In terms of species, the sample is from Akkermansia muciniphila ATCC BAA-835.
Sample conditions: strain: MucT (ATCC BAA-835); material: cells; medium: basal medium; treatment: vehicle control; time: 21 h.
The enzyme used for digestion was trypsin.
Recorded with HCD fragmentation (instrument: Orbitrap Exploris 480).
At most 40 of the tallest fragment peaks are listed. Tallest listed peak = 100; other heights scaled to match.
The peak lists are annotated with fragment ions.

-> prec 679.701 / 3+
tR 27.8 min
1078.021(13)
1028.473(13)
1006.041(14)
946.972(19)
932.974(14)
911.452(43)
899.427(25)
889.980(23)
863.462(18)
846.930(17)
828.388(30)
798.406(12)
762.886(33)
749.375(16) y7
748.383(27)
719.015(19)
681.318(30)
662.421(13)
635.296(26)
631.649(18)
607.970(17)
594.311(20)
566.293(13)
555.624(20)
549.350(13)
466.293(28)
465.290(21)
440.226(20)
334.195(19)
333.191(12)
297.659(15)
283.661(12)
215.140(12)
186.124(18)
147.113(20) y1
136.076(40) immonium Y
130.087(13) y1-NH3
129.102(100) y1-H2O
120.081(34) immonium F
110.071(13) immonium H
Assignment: MKKFNLHLYLVTDEASK [60%]
Measured neutral mass: 2036.081 Da